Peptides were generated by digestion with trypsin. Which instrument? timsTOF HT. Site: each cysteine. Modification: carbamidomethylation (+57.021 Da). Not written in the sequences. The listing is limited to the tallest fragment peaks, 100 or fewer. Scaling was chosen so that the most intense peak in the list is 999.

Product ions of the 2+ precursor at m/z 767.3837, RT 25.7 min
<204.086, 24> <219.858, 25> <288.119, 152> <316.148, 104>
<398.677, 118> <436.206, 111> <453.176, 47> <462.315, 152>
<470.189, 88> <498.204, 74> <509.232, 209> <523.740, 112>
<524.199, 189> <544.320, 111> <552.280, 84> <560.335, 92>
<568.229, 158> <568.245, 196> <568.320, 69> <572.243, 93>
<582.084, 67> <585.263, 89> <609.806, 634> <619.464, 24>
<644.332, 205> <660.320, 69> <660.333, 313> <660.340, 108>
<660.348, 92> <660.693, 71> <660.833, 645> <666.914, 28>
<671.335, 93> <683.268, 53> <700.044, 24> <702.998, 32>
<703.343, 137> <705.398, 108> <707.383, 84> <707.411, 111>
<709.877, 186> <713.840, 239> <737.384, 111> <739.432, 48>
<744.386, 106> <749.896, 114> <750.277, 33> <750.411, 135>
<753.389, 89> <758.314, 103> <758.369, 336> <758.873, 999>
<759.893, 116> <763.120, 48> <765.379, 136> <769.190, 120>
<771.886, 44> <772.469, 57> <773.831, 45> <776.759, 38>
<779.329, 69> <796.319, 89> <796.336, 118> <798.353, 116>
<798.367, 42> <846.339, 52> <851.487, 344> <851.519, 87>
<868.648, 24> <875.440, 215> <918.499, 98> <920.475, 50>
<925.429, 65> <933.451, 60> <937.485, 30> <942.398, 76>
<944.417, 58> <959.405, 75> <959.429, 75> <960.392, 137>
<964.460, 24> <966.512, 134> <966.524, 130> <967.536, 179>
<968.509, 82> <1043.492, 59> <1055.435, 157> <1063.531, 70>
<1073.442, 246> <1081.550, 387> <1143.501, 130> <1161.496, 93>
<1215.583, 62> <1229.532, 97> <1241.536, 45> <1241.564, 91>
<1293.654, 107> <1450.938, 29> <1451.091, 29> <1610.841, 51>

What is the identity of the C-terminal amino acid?
Lysine [K].

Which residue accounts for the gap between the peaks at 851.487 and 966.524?
The difference is 115.037, which corresponds to aspartate (D), residue mass 115.027.

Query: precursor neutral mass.
With 1.00728 as the proton mass, (m/z − 1.00728) × 2 = 1532.753 Da.

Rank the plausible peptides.
DVTHDDLYNSVKK
Confidence: confident

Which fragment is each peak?
758.873 [p-NH3^2+], 609.806 [y10^2+], 1081.550 [y9], 851.487 [y7], 758.369 [p-H2O^2+], 660.333 [y11^2+], 1073.442 [b9], 709.877 [y12^2+], 568.229 [b5], 1055.435 [b9-H2O], 966.524 [y8], 398.677 [b7^2+], 796.336 [b7], 316.148 [b3], 572.243 [b10-NH3^2+], 959.405 [b8], 1063.531 [y9-H2O], 683.268 [b6], 1241.536 [b11-H2O]

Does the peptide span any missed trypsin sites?
After K12; 1 in total.

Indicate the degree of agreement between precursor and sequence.
Calc. m/z 767.3808, error +3.8 ppm.

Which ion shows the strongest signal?
m/z 758.873 = p-NH3^2+; the whole peptide after loss of ammonia.